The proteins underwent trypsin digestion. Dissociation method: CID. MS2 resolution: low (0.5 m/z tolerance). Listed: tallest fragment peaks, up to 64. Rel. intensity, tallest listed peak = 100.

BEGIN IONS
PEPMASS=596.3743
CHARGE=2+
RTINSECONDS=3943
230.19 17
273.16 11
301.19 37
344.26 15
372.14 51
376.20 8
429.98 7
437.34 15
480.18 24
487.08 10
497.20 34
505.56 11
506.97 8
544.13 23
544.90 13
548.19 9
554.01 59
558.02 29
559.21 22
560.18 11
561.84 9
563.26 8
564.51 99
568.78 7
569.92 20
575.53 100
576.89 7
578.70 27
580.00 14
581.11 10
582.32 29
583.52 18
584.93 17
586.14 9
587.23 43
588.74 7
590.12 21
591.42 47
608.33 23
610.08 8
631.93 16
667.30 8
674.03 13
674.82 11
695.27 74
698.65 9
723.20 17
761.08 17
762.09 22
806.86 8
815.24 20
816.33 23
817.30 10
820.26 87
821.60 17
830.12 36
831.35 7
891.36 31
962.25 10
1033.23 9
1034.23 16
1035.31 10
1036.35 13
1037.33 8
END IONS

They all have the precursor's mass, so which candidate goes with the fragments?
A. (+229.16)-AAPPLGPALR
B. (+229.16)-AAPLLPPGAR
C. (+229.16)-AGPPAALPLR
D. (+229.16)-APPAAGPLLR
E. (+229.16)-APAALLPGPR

Choice B, (+229.16)-AAPLLPPGAR. Series b and y, matched ions: 5 for A, 9 for B, 2 for C, 2 for D and 3 for E.

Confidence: confident
Fragment annotation: 820.26 y8 | 695.27 b5 | 372.14 b2 | 587.23 p-H2O 2+ | 301.19 b1 | 497.20 y5 | 891.36 y9 | 582.32 b4 | 480.18 y5-NH3 | 723.20 y7 | 344.26 a2 | 273.16 a1 | 610.08 y6